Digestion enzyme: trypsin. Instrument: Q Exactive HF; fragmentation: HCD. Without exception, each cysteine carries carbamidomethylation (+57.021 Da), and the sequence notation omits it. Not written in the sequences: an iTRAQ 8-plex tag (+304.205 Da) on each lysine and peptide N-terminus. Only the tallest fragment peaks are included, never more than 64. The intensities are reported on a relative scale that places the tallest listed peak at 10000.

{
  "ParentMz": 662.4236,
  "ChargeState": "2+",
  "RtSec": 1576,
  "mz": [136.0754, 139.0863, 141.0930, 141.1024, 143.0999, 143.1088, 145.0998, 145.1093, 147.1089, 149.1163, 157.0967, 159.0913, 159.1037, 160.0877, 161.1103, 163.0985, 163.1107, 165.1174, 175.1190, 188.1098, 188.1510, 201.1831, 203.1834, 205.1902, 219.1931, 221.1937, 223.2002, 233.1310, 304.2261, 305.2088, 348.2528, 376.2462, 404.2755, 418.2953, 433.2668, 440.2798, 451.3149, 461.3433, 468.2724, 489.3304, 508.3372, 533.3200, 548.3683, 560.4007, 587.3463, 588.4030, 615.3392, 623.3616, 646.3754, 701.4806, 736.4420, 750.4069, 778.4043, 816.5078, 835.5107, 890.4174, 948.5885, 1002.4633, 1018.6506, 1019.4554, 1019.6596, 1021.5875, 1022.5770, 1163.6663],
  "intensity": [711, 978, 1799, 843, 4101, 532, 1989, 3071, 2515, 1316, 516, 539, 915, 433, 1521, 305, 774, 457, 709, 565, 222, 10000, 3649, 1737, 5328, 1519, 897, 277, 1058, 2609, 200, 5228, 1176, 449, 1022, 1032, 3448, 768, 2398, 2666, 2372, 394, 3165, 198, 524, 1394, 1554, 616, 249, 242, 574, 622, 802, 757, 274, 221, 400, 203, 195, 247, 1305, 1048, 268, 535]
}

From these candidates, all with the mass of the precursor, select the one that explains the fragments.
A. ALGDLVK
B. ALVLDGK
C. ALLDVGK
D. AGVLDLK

Answer: B

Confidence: 0.99
Peaks accounted for:
ion	m/z
y1	451.3149
y2	508.3372
y3	623.3616
y4	736.4420
y5	835.5107
y6	948.5885
b1	376.2462
b2	489.3304
b3	588.4030
b4	701.4806
b5	816.5078
a1	348.2528
a3	560.4007
intact tag	305.2088